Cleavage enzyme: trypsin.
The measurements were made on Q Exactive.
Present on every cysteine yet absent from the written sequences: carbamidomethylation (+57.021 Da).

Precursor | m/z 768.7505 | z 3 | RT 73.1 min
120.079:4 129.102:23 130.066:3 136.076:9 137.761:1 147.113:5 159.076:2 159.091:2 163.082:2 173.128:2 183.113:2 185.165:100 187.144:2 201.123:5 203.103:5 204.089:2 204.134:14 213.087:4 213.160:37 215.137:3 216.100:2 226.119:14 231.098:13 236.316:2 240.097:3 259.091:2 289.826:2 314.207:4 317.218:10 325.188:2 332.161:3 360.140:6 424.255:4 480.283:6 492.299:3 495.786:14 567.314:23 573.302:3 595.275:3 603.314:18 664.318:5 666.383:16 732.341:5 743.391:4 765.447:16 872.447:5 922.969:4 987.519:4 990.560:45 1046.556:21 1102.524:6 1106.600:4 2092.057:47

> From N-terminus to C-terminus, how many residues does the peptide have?
21 residues long.

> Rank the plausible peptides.
VITEETGLKLDDPQVVSYLGK 99%

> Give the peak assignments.
y1-H2O (129.102); Imm-Y (136.076); y1 (147.113); int(TG) (159.076); a2 (185.165); int(IT-CO) (187.144); int(TE-CO) (203.103); y2 (204.134); int(DP) (213.087); b2 (213.160); int(IT) (215.137); int(PQ) (226.119); int(TE) (231.098); int(EE) (259.091); b3 (314.207); y3 (317.218); int(PQV) (325.188); int(TEE) (360.140); int(PQVV) (424.255); y4 (480.283); y9(2+) (495.786); y5 (567.314); y6 (666.383); y7 (765.447); y9 (990.560); y19(2+) (1046.556)

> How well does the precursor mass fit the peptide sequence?
The m/z should be 768.7493 in theory, so the error is +1.6 ppm.

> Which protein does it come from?
Heat shock protein 60 (PF3D7_1015600, Q8IJN9), residues 329 to 349.

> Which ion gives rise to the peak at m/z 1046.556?
mz=1046.556; ion=y19(2+); description=the last 19 residues (TEETGLKLDDPQVVSYLGK), charge 2+